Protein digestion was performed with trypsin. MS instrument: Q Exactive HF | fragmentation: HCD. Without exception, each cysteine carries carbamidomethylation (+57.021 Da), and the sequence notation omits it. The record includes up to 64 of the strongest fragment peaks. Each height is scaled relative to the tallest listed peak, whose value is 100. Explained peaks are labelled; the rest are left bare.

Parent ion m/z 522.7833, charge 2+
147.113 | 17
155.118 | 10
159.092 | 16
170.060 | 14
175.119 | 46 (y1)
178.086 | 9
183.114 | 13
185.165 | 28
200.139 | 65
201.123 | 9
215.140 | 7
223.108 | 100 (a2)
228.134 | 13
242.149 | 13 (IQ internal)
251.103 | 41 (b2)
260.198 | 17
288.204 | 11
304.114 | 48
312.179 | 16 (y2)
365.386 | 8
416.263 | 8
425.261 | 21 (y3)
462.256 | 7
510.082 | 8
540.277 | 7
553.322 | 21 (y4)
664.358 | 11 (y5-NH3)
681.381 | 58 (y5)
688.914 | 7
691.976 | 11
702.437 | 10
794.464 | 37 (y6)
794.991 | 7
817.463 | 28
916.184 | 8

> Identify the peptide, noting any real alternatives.
SYIQQIHR (99%)

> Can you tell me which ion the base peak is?
m/z: 223.108 | Ion: a2 | Description: the first 2 residues (SY), charge 1+, minus CO

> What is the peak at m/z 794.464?
The identity of the m/z 794.464 peak is y6: the last 6 residues (IQQIHR), charge 1+.